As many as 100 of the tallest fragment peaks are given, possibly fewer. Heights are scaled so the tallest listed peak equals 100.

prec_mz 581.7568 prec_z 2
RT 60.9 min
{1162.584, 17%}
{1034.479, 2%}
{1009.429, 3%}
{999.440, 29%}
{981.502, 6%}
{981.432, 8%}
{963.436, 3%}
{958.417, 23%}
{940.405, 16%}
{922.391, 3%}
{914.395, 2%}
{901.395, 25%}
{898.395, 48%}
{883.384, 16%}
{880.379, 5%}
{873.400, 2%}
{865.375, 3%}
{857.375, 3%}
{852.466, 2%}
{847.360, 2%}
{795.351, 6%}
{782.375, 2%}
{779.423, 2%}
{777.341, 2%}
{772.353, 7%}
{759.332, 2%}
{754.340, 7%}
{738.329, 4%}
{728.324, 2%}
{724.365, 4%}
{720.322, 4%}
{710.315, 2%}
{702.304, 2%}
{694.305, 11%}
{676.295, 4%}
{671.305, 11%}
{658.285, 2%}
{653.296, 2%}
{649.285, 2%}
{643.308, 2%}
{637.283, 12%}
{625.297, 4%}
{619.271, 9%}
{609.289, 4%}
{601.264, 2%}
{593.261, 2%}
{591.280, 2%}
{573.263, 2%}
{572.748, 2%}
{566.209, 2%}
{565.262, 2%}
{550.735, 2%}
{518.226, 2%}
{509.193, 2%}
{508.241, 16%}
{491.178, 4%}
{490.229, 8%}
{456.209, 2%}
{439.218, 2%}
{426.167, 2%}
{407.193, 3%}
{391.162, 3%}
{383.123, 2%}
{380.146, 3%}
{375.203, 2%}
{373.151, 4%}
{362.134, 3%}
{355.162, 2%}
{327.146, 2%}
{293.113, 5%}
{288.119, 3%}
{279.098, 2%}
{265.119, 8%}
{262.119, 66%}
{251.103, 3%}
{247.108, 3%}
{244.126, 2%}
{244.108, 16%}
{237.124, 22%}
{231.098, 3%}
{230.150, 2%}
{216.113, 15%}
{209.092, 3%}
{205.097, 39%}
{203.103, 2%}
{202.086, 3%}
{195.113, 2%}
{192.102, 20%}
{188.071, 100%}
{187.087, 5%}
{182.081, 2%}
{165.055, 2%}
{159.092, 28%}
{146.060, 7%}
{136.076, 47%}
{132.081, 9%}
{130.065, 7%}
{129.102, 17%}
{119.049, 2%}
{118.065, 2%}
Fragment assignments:
| m/z | ion |
|---|---|
| 205.097 | y1 +W |
| 262.119 | y2 +G |
| 391.162 | y3 +E |
| 898.395 | y7 |
| 999.440 | y8 +T |
| 265.119 | b2 +YT |
| 508.241 | b4 +KD |
| 671.305 | b5 +Y |
| 772.353 | b6 +T |
| 901.395 | b7 +E |
| 958.417 | b8 +G |
| 187.087 | y1-H2O |
| 244.108 | y2-H2O |
| 373.151 | y3-H2O |
| 880.379 | y7-H2O |
| 981.432 | y8-H2O |
| 247.108 | b2-H2O |
| 375.203 | b3-H2O |
| 490.229 | b4-H2O |
| 653.296 | b5-H2O |
| 754.340 | b6-H2O |
| 883.384 | b7-H2O |
| 940.405 | b8-H2O |
| 237.124 | a2 |
| 643.308 | a5 |
| 873.400 | a7 |
| 572.748 | p-H2O^2+ |
| 203.103 | TE-CO internal |
| 230.150 | TK internal |
| 231.098 | TE internal |
| 251.103 | DY-CO internal |
| 279.098 | DY internal |
| 288.119 | TEG internal |
| 362.134 | DYT-H2O internal |
| 380.146 | DYT internal |
| 407.193 | KDY internal |
| 136.076 | imm(Y) |
| 159.092 | imm(W) |
Candidate sequences:
1) YTKDYTEGW 99%
Mods: none; Chemical formula: C54H71N11O18; Error: +1.0 ppm; Share of listed intensity explained: 58%; Species: Homo sapiens

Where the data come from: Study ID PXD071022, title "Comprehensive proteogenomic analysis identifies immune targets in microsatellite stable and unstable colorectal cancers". Source organism: Homo sapiens. The sample: material: primary tumor tissue (large intestine); clinical group: colorectal adenocarcinoma; extract: HLA class I peptides (W6/32 immunoprecipitation). No protease digestion was performed before the peptides were measured. Which instrument? Orbitrap Ascend.